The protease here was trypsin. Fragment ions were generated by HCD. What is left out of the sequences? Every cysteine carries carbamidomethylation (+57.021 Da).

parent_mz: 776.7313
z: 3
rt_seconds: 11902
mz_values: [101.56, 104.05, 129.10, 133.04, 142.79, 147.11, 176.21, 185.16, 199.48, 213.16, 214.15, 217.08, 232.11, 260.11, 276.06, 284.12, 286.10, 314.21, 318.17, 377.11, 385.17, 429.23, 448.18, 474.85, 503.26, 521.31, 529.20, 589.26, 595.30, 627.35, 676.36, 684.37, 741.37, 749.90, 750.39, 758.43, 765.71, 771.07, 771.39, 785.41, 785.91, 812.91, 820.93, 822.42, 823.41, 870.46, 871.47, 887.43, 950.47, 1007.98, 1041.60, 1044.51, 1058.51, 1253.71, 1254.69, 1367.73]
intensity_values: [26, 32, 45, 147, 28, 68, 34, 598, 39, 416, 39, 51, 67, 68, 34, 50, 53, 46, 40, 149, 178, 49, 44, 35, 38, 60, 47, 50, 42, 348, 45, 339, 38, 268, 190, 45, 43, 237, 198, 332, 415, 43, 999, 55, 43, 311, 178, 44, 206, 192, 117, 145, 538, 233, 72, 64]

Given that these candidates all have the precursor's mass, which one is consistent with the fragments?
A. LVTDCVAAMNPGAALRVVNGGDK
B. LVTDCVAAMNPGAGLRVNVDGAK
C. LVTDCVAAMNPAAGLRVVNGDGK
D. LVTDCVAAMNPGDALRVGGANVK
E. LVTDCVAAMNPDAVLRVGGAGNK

LVTDCVAAMNPDAVLRVGGAGNK, listed as E. Number of matched b and y ions: 16 for A, 16 for B, 16 for C, 16 for D and 21 for E.

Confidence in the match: high
Identified fragments: 104.05 = Imm-M; 129.10 = y1-H2O; 133.04 = Imm-C(cam); 147.11 = y1; 185.16 = a2; 213.16 = b2; 217.08 = int(TD); 232.11 = int(CV-CO); 260.11 = int(CV); 276.06 = int(DC); 284.12 = int(PDA); 314.21 = b3; 318.17 = y3; 377.11 = int(TDC); 429.23 = b4; 503.26 = y6; 521.31 = y11++; 589.26 = b5; 627.35 = y13++; 684.37 = y14++; 741.37 = b7-H2O; 749.90 = y15++; 758.43 = y8; 771.07 = prec-NH3+++; 785.41 = y16++; 820.93 = y17++; 870.46 = y18++; 950.47 = y19++; 1007.98 = y20++; 1041.60 = y11; 1058.51 = y21++; 1253.71 = y13; 1367.73 = y14